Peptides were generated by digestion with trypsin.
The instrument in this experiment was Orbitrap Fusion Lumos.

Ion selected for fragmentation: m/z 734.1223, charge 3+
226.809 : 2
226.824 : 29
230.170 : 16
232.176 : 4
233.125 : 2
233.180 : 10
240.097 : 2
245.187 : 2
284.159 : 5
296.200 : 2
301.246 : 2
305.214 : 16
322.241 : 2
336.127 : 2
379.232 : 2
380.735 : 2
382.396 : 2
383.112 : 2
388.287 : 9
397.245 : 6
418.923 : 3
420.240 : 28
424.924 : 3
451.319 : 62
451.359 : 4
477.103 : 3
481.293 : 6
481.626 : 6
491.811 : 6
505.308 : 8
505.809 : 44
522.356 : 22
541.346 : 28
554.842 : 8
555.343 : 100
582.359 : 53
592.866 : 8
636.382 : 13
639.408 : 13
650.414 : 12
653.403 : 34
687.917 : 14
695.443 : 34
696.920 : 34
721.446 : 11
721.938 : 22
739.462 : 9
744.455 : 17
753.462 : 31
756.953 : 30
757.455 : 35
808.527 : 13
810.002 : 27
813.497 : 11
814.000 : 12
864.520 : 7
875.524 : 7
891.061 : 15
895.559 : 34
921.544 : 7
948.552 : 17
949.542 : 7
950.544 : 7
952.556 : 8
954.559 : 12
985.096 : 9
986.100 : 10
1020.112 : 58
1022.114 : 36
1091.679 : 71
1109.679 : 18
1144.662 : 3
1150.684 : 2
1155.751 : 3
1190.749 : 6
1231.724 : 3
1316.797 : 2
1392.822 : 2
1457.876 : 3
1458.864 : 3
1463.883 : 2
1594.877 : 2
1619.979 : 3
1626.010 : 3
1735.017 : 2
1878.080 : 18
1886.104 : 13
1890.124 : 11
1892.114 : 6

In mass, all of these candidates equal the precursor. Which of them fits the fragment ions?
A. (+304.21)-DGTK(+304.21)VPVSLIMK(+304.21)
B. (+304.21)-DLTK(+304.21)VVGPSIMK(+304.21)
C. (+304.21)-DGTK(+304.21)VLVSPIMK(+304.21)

Chosen: A ((+304.21)-DGTK(+304.21)VPVSLIMK(+304.21)).

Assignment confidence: 99%
Fragment annotation:
ion	m/z
b5^2	555.34
y7	1091.68
y1	451.32
y2	582.36
b4^2	505.81
y3	695.44
b8^2	696.92
y5	895.56
b7^2	653.40
b9^2	753.46
b1	420.24
b10^2	810.00
b5	1109.68
b9-H2O^2	744.46
whole tag	305.21
y11^2	891.06
b8-H2O^2	687.92
y4	808.53
b11^2	875.52
y8	1190.75
internal PVSL	397.25
internal PVS	284.16
b8	1392.82